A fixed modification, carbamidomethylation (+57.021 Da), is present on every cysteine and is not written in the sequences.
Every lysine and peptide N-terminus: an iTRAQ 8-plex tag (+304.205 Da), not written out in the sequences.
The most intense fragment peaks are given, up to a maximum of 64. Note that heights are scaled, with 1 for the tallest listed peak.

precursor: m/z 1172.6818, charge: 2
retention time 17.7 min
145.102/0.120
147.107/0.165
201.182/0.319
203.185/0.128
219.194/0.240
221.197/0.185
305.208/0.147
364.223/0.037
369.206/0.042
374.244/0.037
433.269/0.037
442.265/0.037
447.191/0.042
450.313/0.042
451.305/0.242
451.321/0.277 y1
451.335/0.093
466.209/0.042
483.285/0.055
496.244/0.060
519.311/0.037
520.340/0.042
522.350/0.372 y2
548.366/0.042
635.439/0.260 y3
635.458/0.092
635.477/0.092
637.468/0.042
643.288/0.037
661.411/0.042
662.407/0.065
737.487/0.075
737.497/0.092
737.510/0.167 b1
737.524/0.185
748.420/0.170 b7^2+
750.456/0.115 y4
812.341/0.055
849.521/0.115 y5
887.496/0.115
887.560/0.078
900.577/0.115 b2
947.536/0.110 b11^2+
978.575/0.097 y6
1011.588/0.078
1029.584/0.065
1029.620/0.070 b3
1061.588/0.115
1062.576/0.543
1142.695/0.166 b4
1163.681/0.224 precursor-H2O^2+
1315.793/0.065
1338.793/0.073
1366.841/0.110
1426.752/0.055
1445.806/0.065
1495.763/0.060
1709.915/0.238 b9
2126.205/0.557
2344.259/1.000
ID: KYELSHEVDLAK, confident
Mods: only the fixed ones
Elemental formula: C85[13C]21H174N25[15N]3O30
Monoisotopic mass: 2343.3566 Da
Precursor mass error: -3.2 ppm
Bond coverage: 10 of 11
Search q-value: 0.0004
Observed mass: 2343.349 Da
Residues the ladder does not order: S5-H6

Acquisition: Sampled organism(s): Arachis hypogaea. Experimental condition: run type: fraction series; material: shell; extract: high-pH reversed-phase peptide fraction; itraq channels: mixed treatment conditions. Digestion of the proteins employed trypsin. Measured on TripleTOF 5600.